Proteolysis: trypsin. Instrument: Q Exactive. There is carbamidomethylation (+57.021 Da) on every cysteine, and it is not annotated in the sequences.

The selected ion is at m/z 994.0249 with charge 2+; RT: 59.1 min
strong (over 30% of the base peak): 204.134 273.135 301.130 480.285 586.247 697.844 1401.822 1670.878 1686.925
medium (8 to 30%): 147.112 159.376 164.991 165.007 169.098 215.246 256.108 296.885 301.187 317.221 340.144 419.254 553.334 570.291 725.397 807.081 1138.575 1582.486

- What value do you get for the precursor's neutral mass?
  With 1.00728 as the proton mass, (m/z − 1.00728) × 2 = 1986.035 Da.

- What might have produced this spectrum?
  HYGPMPTQLLQQLYLGK
How sure: 99%

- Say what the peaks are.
  301.13: b2, 273.14: a2, 204.13: y2, 1686.93: y15, 586.25: b5, 480.29: y4, 1401.82: y12, 697.84: b12(2+), 1138.58: b10, 553.33: int. PTQLL, 317.22: y3, 340.14: b3-H2O, 147.11: y1

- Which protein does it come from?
  NAD(P)-binding domain-containing protein (FUG_LOCUS452749, A0A2H3GBE9, Gibberella zeae), residues 218 to 234.

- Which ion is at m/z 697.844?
  It is b12(2+) at m/z 697.844: the first 12 residues (HYGPMPTQLLQQ), charge 2+.